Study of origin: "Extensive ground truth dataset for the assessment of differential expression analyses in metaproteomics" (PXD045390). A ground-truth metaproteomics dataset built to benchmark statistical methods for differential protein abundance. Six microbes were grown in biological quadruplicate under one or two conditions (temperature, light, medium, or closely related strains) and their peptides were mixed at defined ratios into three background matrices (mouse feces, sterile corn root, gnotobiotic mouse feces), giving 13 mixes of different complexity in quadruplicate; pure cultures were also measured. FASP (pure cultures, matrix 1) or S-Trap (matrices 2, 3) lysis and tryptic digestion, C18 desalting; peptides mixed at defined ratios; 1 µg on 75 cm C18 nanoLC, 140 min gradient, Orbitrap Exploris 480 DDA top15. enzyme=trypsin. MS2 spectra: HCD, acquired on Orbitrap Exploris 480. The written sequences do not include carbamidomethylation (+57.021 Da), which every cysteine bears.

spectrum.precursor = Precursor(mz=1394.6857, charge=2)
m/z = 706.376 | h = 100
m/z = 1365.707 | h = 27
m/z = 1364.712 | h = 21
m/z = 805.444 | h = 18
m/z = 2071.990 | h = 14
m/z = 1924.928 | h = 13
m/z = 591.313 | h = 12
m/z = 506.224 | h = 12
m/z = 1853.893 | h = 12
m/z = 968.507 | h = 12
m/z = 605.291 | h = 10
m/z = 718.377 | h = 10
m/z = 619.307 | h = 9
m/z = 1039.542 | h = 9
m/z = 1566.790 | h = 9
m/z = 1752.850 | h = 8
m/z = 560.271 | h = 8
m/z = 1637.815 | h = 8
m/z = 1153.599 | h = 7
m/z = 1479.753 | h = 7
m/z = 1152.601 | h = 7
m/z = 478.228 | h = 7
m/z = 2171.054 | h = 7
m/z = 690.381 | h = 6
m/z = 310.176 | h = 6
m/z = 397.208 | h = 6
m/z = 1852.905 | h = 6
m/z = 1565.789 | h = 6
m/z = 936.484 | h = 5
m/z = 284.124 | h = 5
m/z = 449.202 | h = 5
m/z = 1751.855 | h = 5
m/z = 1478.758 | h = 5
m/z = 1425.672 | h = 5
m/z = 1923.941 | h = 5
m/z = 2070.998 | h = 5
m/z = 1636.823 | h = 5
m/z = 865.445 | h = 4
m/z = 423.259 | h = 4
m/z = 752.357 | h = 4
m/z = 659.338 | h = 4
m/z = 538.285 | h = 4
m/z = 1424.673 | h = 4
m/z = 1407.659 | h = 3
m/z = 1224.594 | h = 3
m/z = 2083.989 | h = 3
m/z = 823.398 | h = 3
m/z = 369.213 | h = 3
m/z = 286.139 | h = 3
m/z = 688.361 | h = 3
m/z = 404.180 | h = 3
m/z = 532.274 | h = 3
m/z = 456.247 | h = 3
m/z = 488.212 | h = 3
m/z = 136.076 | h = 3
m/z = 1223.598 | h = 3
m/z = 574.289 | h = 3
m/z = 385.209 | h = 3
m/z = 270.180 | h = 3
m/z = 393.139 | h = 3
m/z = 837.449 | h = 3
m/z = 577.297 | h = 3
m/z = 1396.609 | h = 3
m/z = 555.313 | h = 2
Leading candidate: IGYDGIVFATDASNPDLAYVPADIYK (0.99)
PTMs: none
Error: -2.7 ppm
Fragment annotation:
m/z = 706.376 | h = 100 | id = y6
m/z = 1365.707 | h = 27 | id = y12 iso1
m/z = 1364.712 | h = 21 | id = y12
m/z = 805.444 | h = 18 | id = y7
m/z = 2071.990 | h = 14 | id = unknown
m/z = 1924.928 | h = 13 | id = unknown
m/z = 591.313 | h = 12 | id = y5-H2O
m/z = 506.224 | h = 12 | id = b5
m/z = 1853.893 | h = 12 | id = y17 iso1
m/z = 968.507 | h = 12 | id = y8
m/z = 605.291 | h = 10 | id = unknown
m/z = 718.377 | h = 10 | id = b7
m/z = 619.307 | h = 9 | id = b6
m/z = 1039.542 | h = 9 | id = y9
m/z = 1566.790 | h = 9 | id = y14 iso1
m/z = 1752.850 | h = 8 | id = y16 iso1
m/z = 560.271 | h = 8 | id = internal-PDLAY
m/z = 1637.815 | h = 8 | id = y15 iso1
m/z = 1153.599 | h = 7 | id = unknown
m/z = 1479.753 | h = 7 | id = y13 iso1
m/z = 1152.601 | h = 7 | id = unknown
m/z = 478.228 | h = 7 | id = a5
m/z = 2171.054 | h = 7 | id = unknown
m/z = 690.381 | h = 6 | id = a7
m/z = 310.176 | h = 6 | id = y2
m/z = 397.208 | h = 6 | id = internal-PDLA
m/z = 1852.905 | h = 6 | id = y17
m/z = 1565.789 | h = 6 | id = y14
m/z = 936.484 | h = 5 | id = b9
m/z = 284.124 | h = 5 | id = internal-PAD
m/z = 449.202 | h = 5 | id = b4
m/z = 1751.855 | h = 5 | id = y16
m/z = 1478.758 | h = 5 | id = y13
m/z = 1425.672 | h = 5 | id = b14 iso1
m/z = 1923.941 | h = 5 | id = y18
m/z = 2070.998 | h = 5 | id = y19
m/z = 1636.823 | h = 5 | id = y15
m/z = 865.445 | h = 4 | id = b8
m/z = 423.259 | h = 4 | id = y3
m/z = 752.357 | h = 4 | id = unknown
m/z = 659.338 | h = 4 | id = internal-PDLAYV
m/z = 538.285 | h = 4 | id = y4
m/z = 1424.673 | h = 4 | id = b14
m/z = 1407.659 | h = 3 | id = unknown
m/z = 1224.594 | h = 3 | id = b12 iso1
m/z = 2083.989 | h = 3 | id = unknown
m/z = 823.398 | h = 3 | id = unknown
m/z = 369.213 | h = 3 | id = unknown
m/z = 286.139 | h = 3 | id = internal-DGI
m/z = 688.361 | h = 3 | id = y6-H2O
m/z = 404.180 | h = 3 | id = unknown
m/z = 532.274 | h = 3 | id = unknown
m/z = 456.247 | h = 3 | id = unknown
m/z = 488.212 | h = 3 | id = b5-H2O
m/z = 136.076 | h = 3 | id = Imm-Y
m/z = 1223.598 | h = 3 | id = b12
m/z = 574.289 | h = 3 | id = unknown
m/z = 385.209 | h = 3 | id = internal-DGIV
m/z = 270.180 | h = 3 | id = internal-GIV
m/z = 393.139 | h = 3 | id = internal-GYDG
m/z = 837.449 | h = 3 | id = a8
m/z = 577.297 | h = 3 | id = unknown
m/z = 1396.609 | h = 3 | id = unknown
m/z = 555.313 | h = 2 | id = unknown